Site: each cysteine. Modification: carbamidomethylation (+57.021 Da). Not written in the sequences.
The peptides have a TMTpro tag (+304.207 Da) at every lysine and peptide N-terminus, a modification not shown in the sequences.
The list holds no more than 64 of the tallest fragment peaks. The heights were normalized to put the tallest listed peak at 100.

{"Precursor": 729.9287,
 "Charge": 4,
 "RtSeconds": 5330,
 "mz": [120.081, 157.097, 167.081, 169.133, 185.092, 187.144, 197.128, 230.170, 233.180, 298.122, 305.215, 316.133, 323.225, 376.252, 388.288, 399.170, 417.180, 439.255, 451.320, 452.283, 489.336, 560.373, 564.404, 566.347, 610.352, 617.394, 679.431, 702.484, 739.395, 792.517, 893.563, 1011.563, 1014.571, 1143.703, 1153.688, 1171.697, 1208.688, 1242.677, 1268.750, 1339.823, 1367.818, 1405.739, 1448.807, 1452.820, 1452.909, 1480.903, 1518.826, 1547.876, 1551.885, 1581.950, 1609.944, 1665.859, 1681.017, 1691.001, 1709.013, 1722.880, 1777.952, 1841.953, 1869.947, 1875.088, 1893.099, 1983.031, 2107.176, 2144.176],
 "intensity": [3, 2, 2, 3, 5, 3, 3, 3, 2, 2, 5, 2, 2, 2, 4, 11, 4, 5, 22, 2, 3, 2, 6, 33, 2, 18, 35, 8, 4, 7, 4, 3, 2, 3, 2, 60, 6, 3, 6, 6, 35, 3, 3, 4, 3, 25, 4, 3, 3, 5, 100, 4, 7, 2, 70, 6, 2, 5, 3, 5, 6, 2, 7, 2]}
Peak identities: 120.081: Imm-F; 157.097: PS-CO internal; 167.081: PS-H2O internal; 169.133: PV-CO internal; 185.092: PS internal; 197.128: PV internal; 298.122: PSM-H2O internal; 305.215: tag ion; 316.133: PSM internal; 417.180: PSMT internal; 439.255: PVIE internal; 451.320: y1; 452.283: b1; 566.347: y2; 610.352: b3; 679.431: y3; 739.395: b4; 792.517: y4; 893.563: y5; 1143.703: a5; 1153.688: b5-H2O; 1171.697: b5; 1208.688: y8; 1268.750: b6; 1339.823: a7; 1367.818: b7; 1452.909: a8; 1480.903: b8; 1581.950: a9; 1609.944: b9; 1681.017: a10; 1691.001: b10-H2O; 1709.013: b10; 1875.088: b12-H2O; 1893.099: b12; 2107.176: b14-H2O
Best candidate: FSAEKPVIEVPSMTILDK
Match confidence: near certain, 99%
PTMs: only the fixed ones; Chemical formula: C115[13C]21H225N23[15N]6O37S; Monoisotopic mass: 2915.6864 Da; Bond coverage: 15 of 17; Protein: Volume-regulated anion channel subunit LRRC8D (Lrrc8d, Q5U308); Precursor neutral mass: 2915.686 Da

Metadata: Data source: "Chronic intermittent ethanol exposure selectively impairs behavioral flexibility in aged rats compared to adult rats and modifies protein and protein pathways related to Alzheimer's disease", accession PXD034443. Sample origin: Rattus norvegicus. Proteolysis was carried out with trypsin. The instrument was Q Exactive HF.